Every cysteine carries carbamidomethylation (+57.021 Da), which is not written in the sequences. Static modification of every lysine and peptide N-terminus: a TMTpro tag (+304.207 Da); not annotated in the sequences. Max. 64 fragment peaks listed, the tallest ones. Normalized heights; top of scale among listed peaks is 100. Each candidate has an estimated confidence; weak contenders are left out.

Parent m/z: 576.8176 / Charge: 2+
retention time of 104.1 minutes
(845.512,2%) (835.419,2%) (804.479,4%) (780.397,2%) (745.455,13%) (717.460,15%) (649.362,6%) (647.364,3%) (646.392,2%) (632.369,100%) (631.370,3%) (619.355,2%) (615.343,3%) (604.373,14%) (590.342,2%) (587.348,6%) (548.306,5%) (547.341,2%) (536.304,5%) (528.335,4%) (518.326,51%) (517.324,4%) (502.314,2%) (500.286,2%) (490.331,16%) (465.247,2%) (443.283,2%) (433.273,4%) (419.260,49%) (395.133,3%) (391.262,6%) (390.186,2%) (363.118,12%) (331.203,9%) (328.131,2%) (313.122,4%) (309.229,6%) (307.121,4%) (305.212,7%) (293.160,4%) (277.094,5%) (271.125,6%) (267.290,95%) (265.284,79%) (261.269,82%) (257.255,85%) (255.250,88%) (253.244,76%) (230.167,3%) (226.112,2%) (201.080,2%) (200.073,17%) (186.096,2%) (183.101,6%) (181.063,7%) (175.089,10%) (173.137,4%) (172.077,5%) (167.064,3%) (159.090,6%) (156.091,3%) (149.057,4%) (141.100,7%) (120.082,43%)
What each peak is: 419.26 b1 +N | 518.33 b2 +V | 632.37 b3 +N | 745.46 b4 +I | 615.34 b3-NH3 | 391.26 a1 | 490.33 a2 | 604.37 a3 | 717.46 a4 | 120.08 immonium F | 305.21 whole tag
Putative peptide: NVNIQNF [80%]

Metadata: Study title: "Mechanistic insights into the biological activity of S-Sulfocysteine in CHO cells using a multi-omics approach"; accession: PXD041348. The sample was obtained from Cricetulus griseus. Conditions of this sample: run type: fraction series; strain: CHO-K1 GS; material: cells; extract: tryptic peptides, high pH reversed-phase fraction; fraction: fraction 2. Proteins were proteolysed with trypsin. The data come from timsTOF Pro.